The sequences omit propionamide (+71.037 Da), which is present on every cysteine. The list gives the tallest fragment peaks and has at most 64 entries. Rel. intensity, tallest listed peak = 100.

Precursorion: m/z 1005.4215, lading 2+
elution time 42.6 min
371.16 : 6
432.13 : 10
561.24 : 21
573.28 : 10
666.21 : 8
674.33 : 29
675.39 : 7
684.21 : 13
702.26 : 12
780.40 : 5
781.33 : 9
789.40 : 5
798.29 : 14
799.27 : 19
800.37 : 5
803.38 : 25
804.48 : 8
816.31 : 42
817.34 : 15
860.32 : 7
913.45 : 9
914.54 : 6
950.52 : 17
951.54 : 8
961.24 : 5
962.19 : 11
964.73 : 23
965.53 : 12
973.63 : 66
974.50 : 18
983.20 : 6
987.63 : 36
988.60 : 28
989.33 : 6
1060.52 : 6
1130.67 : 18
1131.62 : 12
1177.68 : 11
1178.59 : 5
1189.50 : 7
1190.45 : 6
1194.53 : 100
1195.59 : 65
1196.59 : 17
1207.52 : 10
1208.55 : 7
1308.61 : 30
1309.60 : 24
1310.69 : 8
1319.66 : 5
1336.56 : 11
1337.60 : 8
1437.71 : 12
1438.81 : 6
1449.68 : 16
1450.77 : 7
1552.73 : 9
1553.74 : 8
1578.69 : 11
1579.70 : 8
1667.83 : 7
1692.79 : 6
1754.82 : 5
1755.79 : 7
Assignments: 432.13 -> y4+, 561.24 -> y5+, 674.33 -> y6+, 803.38 -> y7+, 950.52 -> y8+, 1194.53 -> y10+, 1308.61 -> y11+, 1437.71 -> y12+, 1552.73 -> y13+, 1667.83 -> y14+, 1754.82 -> y15+, 962.19 -> y17++, 573.28 -> b6+, 702.26 -> b7+, 816.31 -> b8+, 1060.52 -> b10+, 1207.52 -> b11+, 1336.56 -> b12+, 1449.68 -> b13+, 1578.69 -> b14+, 1692.79 -> b15+, 684.21 -> b7-H2O+, 798.29 -> b8-H2O+, 799.27 -> b8-NH3+, 1189.50 -> b11-H2O+, 913.45 -> b9+ or y16++, 675.39 -> y6+ isotope, 800.37 -> b8-NH3+ isotope, 804.48 -> y7+ isotope, 817.34 -> b8+ isotope, 951.54 -> y8+ isotope, 1195.59 -> y10+ isotope, 1208.55 -> b11+ isotope, 1309.60 -> y11+ isotope, 1337.60 -> b12+ isotope, 1438.81 -> y12+ isotope, 1450.77 -> b13+ isotope, 1553.74 -> y13+ isotope, 1579.70 -> b14+ isotope, 1755.79 -> y15+ isotope
Peptide: SPASDDENPM(ox)FELENGNK [0.98]
Mods: oxidation on M10
Elemental formula: C82H124N22O35S
Calculated mass: 2008.8320 Da
Error: -1.8 ppm
Cleavages seen: 13 of 17
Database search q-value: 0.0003
Protein's organism: Clostridioides difficile

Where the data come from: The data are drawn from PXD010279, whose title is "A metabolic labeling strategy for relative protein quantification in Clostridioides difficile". The sample was obtained from Clostridioides difficile 630. The study establishes 15N metabolic labeling for relative protein quantification in Clostridioides difficile 630Δerm. Cytosolic proteomes of cells grown in complex medium (BHI) and two minimal media (CDMM, CDCM), harvested in late exponential and early stationary phase in biological triplicates, were spiked with a 15N-labelled heavy standard and compared with label-free quantification (NSAF, LFQ). Experimental condition: strain: 630Δerm; material: cells; extract: cytosolic protein fraction; medium: brain heart infusion (BHI) complex medium; time: late exponential phase; internal standard: 15N-labelled cells grown on 15N-CDCM. The protein sample was treated with trypsin for digestion. Acquisition: CID on LTQ Orbitrap Velos. Fragment masses are of low resolution, good to about 0.5 m/z.